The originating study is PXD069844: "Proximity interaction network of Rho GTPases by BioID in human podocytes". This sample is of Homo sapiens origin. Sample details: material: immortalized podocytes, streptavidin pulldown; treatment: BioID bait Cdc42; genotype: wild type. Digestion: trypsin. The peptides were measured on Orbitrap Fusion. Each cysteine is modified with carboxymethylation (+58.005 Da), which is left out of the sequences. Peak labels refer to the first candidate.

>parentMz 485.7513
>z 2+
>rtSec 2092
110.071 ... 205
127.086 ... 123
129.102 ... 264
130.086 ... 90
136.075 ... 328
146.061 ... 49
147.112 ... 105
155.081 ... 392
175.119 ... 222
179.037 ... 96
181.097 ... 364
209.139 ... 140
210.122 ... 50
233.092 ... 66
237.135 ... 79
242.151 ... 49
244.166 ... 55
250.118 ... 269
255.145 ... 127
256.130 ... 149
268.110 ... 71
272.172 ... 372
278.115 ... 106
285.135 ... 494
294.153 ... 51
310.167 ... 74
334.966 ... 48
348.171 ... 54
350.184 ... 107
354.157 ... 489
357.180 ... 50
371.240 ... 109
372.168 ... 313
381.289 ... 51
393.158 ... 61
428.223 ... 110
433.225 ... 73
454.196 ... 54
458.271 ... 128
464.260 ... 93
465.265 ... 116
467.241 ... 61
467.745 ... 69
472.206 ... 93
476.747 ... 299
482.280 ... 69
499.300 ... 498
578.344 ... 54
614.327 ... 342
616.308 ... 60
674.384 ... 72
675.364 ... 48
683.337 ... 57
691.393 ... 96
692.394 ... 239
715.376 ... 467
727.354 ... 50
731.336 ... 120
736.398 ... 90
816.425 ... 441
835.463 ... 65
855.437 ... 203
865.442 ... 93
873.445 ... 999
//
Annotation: 127.086 [a2]; 155.081 [b2]; 175.119 [y1]; 255.145 [y2-NH3]; 256.130 [b3]; 272.172 [y2]; 357.180 [b4]; 371.240 [y3]; 428.223 [y8-H2O++]; 454.196 [b5-H2O]; 472.206 [b5]; 476.747 [precursor-H2O++]; 482.280 [y4-NH3]; 499.300 [y4]; 614.327 [y5]; 715.376 [y6]; 816.425 [y7]; 855.437 [y8-H2O]; 873.445 [y8]
Interpretation: PGTTDQVPR
Match probability: 99%
Also possible: nothing close
Formula: C40H67N13O15 | Explained intensity: 47% | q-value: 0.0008 | From protein: Isoform LCRMP-4 of Dihydropyrimidinase-related protein 3 (DPYSL3, Q14195-2) | Neutral mass: 969.488 Da